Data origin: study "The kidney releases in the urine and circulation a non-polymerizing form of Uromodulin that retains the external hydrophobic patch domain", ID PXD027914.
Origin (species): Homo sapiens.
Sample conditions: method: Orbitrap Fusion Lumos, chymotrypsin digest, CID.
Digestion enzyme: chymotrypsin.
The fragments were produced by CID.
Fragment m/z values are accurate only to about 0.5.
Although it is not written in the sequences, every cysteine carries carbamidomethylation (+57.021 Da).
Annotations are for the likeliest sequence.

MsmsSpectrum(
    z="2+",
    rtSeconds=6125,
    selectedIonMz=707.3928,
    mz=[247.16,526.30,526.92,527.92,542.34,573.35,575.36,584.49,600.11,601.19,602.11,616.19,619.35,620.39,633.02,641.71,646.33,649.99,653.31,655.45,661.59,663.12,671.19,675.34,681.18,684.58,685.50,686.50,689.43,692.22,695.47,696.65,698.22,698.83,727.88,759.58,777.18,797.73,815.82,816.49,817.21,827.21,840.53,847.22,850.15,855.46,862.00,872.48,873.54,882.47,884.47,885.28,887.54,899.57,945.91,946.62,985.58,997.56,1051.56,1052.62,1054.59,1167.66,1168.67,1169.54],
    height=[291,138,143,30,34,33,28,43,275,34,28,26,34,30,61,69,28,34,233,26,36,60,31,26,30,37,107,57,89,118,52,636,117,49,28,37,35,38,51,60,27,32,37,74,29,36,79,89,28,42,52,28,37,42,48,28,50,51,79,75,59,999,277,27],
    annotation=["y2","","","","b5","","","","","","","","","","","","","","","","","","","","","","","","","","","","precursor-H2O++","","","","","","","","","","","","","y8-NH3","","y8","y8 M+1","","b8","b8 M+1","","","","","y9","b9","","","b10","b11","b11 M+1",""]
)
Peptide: ISEVIGERLGIPM
Estimated probability: 99%
Other possibilities: none
Modifications: none | Bond coverage: 6 of 12 | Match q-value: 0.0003 | Species: Homo sapiens